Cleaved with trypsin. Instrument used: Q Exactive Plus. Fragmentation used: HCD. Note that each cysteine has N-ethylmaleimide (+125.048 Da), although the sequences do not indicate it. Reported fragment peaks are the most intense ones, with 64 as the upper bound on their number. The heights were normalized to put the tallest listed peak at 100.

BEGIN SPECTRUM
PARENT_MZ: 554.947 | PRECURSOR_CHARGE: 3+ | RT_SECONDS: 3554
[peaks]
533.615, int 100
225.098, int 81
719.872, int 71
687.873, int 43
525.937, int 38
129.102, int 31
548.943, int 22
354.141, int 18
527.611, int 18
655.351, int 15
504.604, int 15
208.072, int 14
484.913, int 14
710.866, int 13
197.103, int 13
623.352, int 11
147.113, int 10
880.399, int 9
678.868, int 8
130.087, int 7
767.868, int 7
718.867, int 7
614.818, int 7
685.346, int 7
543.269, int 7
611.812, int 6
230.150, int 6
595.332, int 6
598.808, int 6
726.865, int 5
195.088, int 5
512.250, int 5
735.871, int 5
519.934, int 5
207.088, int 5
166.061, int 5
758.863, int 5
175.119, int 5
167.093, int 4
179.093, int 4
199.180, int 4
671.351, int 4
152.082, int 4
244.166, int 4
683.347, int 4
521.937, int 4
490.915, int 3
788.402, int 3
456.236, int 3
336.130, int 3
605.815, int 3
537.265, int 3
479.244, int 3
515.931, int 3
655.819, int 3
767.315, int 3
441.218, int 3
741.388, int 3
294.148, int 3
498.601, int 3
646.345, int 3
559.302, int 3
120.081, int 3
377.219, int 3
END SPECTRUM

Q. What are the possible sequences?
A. SHEINLRDKEFM[Oxidation]K
Match confidence: confident
Also possible: nothing close

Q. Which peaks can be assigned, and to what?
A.
ion	m/z
y1	147.113
y2	294.148
y3	441.218
y9++	598.808
y10++	655.351
y11++	719.872
y12++	788.402
y12+++	525.937
b2	225.098
b3	354.141
b10++	611.812
b11++	685.346
b12++	758.863
y1-H2O	129.102
y1-NH3	130.087
y2-CH4SO	230.150
y3-CH4SO	377.219
y10-CH4SO++	623.352
y10-H2O++	646.345
y11-CH4SO++	687.873
y11-H2O++	710.866
b2-H2O	207.088
b3-H2O	336.130
a2	197.103
prec-CH4SO+++	533.615
prec-H2O+++	548.943
imm(F)	120.081